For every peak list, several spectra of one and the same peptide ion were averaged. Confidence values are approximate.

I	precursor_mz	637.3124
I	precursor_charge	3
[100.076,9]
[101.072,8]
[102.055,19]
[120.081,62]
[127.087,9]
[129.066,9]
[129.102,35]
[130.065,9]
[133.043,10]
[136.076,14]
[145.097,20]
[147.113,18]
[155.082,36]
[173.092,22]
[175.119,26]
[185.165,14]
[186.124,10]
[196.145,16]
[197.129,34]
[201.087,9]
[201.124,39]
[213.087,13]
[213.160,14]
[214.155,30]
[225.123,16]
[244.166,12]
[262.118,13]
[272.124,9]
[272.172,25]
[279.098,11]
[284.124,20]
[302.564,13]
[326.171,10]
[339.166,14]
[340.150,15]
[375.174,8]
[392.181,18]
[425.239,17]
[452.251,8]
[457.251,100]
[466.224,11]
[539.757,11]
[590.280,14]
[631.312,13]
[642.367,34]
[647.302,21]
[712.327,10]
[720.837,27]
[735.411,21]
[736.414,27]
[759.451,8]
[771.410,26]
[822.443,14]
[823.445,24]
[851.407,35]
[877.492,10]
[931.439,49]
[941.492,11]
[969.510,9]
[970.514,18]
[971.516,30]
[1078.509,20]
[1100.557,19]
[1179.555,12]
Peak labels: y1 = 175.12 | y4 = 457.25 | y6 = 642.37 | y7 = 771.41 | y8 = 931.44 | y8++ = 466.22 | y9 = 1078.51 | y9++ = 539.76 | y10 = 1179.56 | y10++ = 590.28 | y11++ = 647.30 | y12++ = 720.84 | y12-NH3++ = 712.33 | b2-NH3 = 225.12 | b3-H2O = 339.17 | b3-NH3 = 340.15 | b4-H2O = 452.25 | a1 = 101.07 | a2 = 214.16 | p-H2O+++ = 631.31 | int(PG-CO) = 127.09 | int(PG) = 155.08 | int(GK) = 186.12 | int(FN) = 262.12 | imm(E) = 102.06 | imm(F) = 120.08 | imm(C(cam)) = 133.04
Match: QLDIFNTFC[Carbamidomethyl]EGKPGQR 99%
PTMs: carbamidomethylation on C9; Theoretical neutral mass: 1908.9152 Da; Explained intensity: 49%; Cleavages seen: 9 of 15

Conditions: The sample analysed here came from Escherichia coli. MS/MS fragmentation: HCD.